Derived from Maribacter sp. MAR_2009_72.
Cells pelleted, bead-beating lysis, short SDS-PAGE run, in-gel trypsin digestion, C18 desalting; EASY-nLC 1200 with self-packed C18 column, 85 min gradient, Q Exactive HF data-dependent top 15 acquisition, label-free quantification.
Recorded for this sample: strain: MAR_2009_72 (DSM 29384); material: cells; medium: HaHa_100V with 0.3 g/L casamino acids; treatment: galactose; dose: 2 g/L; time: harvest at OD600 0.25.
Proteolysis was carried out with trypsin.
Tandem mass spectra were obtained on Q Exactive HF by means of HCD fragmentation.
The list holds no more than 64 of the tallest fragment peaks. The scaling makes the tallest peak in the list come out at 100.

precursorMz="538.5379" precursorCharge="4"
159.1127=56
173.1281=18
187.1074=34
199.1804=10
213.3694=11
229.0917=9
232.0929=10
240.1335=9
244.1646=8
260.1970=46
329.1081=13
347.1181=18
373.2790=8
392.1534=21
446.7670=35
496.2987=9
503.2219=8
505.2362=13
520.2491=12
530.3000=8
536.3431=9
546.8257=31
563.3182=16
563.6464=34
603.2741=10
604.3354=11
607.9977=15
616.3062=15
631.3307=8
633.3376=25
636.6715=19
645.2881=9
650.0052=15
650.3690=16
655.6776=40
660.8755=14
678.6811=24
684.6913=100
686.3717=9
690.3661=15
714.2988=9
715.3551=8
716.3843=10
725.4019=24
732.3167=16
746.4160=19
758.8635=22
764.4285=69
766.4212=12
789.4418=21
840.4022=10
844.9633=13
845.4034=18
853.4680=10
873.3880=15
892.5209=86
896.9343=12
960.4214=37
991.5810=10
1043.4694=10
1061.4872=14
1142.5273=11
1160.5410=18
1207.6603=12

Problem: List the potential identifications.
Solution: VSGSDQKELDTVKNNYLIK, high

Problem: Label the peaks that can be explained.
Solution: y2 at 260.1970, y3 at 373.2790, y4 at 536.3431, y6 at 764.4285, y7 at 892.5209, y7^2+ at 446.7670, y8 at 991.5810, y8^2+ at 496.2987, y9^2+ at 546.8257, y10 at 1207.6603, y10^2+ at 604.3354, y11^2+ at 660.8755, y12^2+ at 725.4019, y13^2+ at 789.4418, y14^2+ at 853.4680, y16^3+ at 636.6715, y17^3+ at 655.6776, y18^3+ at 684.6913, b2 at 187.1074, b11 at 1160.5410, y12-H2O^2+ at 716.3843, y14-NH3^2+ at 844.9633, b11-H2O at 1142.5273, a2 at 159.1127, internal-NN at 229.0917, internal-SGS at 232.0929, internal-SGSD at 347.1181, internal-NNY at 392.1534, internal-NNYL at 505.2362, internal-KNNY at 520.2491

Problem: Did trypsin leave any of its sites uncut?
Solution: Total missed: 2 (after K7 and K13).